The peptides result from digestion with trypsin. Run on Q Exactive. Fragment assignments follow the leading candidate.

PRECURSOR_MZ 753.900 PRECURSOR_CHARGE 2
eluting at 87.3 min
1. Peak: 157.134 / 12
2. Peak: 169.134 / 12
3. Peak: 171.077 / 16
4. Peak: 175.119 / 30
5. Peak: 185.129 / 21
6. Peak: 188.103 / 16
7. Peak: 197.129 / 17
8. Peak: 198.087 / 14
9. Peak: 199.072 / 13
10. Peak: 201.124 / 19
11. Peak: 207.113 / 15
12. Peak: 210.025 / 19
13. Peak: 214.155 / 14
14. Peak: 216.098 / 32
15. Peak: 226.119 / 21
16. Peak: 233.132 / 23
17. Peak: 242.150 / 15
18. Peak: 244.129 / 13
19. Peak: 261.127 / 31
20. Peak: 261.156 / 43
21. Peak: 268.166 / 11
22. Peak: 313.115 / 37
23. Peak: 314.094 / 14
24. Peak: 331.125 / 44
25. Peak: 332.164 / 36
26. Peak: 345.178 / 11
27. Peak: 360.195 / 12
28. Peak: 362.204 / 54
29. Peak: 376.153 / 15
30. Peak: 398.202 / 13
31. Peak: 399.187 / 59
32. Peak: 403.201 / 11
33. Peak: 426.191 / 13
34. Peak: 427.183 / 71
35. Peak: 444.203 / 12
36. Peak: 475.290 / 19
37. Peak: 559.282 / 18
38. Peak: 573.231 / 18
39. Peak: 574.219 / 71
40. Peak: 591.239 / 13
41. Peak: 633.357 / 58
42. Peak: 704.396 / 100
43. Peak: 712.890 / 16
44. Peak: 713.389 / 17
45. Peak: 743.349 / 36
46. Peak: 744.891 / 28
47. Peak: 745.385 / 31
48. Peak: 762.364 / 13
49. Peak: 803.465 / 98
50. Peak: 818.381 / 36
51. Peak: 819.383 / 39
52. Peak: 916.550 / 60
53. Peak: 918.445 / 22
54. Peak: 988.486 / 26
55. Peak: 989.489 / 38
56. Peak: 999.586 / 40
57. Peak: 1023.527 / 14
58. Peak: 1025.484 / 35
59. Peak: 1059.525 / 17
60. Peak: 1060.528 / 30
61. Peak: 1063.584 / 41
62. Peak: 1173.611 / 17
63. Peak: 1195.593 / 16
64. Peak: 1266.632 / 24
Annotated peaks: 261.156 y(2); 362.204 y(3); 475.290 y(4); 633.357 y(6); 704.396 y(7); 803.465 y(8); 916.550 y(9); 1063.584 y(10); 216.098 b(2); 331.125 b(3); 591.239 b(5); 244.129 y(2)-NH3; 345.178 y(3)-NH3; 999.586 y(10)-CH4SO; 198.087 b(2)-H2O; 199.072 b(2)-NH3; 313.115 b(3)-H2O; 314.094 b(3)-NH3; 427.183 b(4)-NH3; 573.231 b(5)-H2O; 574.219 b(5)-NH3; 188.103 a(2); 744.891 precursor-H2O++; 745.385 precursor-NH3++; 233.132 internal IM[Oxidation]-CO; 261.127 internal IM[Oxidation]; 360.195 internal M[Oxidation]IV; 376.153 internal DIM[Oxidation]
What it could be:
1) QSDIM[Oxidation]IVAGTLTNK (prob. 95%)
PTMs: oxidation on M5; Elemental formula: C63H111N17O23S; Calculated monoisotopic mass: 1505.7759 Da; Share of listed intensity explained: 57%; Backbone bonds with an ion: 10 of 13